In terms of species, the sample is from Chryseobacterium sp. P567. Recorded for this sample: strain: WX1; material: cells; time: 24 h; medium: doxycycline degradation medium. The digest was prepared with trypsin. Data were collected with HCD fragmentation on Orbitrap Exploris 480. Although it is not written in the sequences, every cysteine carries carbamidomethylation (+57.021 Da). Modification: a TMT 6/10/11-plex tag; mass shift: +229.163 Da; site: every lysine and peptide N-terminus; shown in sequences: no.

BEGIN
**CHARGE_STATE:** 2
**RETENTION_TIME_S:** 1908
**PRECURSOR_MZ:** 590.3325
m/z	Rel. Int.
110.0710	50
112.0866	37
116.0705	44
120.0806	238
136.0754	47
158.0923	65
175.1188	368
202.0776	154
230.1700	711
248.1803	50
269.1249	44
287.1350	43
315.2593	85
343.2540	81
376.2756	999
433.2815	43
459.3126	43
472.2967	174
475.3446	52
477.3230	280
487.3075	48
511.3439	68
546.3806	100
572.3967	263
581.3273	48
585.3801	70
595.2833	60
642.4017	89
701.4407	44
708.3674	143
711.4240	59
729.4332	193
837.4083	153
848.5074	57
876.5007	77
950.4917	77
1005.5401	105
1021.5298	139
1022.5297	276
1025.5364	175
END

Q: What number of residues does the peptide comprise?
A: Peptide length = 8 residues.

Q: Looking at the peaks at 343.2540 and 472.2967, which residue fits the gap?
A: The distance between the peaks is 129.0427, which fits the residue mass of glutamate (E), 129.0426.

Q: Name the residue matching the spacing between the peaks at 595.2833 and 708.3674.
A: The peaks are 113.0841 apart, matching leucine or isoleucine (L/I) with residue mass 113.0841.

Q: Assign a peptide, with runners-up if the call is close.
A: IEIGSFER
Confidence: almost certain

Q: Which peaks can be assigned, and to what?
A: 112.09 [immonium R-17], 120.08 [immonium F], 158.09 [y(1)-17], 175.12 [y(1)], 230.17 [cleaved tag], 287.14 [y(2)-17], 315.26 [a(1)], 343.25 [b(1)], 472.30 [b(2)], 581.33 [precursor-18(2+)], 585.38 [b(3)], 595.28 [y(5)], 642.40 [b(4)], 701.44 [a(5)], 708.37 [y(6)], 711.42 [b(5)-18], 729.43 [b(5)], 837.41 [y(7)], 848.51 [a(6)], 876.50 [b(6)], 1005.54 [b(7)]